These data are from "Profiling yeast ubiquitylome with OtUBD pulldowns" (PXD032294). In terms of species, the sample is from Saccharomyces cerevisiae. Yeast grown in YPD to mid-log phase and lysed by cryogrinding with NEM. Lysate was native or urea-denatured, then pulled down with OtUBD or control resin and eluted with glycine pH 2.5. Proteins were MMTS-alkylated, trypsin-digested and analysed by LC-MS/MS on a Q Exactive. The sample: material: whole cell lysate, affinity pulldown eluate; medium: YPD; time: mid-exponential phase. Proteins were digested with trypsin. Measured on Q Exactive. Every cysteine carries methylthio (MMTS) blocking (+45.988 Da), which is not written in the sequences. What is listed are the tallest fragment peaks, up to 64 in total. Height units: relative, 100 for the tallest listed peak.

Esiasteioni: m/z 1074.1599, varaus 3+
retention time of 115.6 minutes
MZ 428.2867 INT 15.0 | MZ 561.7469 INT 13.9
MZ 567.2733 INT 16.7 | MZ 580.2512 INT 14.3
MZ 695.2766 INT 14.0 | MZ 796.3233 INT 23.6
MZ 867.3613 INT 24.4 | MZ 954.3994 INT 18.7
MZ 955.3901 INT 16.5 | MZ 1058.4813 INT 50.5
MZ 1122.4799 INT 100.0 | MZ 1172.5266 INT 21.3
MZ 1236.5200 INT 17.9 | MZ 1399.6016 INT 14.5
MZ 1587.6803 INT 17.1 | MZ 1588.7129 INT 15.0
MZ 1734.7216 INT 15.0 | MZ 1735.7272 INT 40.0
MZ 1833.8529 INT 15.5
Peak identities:
580.2512: y5
695.2766: y6
796.3233: y7
867.3613: y8
954.3994: y9
1122.4799: y11
561.7469: y11++
1236.5200: y12
1399.6016: y13
1587.6803: y15
1058.4813: y11-CH4SO
1172.5266: y12-CH4SO
567.2733: b5-H2O
Suggested sequence: QLLDDEKIFSQTTNSTYNPASATDNM[Oxidation]SGR - 0.90
Modified residues: oxidation on M26
Chemical formula: C133H210N38O53S
Share of listed intensity explained: 75%
Bond coverage: 9 of 28
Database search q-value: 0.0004